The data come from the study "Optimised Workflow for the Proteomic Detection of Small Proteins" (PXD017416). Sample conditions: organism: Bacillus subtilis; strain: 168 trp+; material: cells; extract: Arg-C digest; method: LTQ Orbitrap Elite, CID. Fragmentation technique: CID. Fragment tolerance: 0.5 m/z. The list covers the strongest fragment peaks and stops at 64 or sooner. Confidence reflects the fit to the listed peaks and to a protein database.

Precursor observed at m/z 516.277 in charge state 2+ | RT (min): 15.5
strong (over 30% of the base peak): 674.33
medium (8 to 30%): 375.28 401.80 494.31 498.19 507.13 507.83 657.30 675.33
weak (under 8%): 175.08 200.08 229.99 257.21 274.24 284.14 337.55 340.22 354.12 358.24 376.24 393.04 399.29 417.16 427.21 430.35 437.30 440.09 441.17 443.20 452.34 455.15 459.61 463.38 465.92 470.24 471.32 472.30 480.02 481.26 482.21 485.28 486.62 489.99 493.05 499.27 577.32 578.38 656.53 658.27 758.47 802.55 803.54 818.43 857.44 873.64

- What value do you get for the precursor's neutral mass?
  Evaluating 2 × (m/z − 1.00728) gives 1030.539 Da.

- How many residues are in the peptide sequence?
  10 residues long.

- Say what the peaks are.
  375.28  y3
376.24  y3 M+1
401.80  y7(2+)
465.92  y9(2+)
507.13  p-18(2+)
577.32  y5
578.38  y5 M+1
657.30  b7
658.27  b7 M+1
674.33  y6
675.33  y6 M+1
802.55  y7
803.54  y7 M+1
857.44  b9

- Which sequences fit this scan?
  TGAKPSDTVR
Confidence: very strong, 99%
Close rivals: none

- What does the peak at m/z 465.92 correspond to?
  That peak, m/z 465.92, is y9(2+): the last 9 residues (GAKPSDTVR), charge 2+.

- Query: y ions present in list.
  y3, y5, y6, y7 and y9.

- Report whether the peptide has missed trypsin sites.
  No missed cleavages.

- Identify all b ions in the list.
  b7 and b9.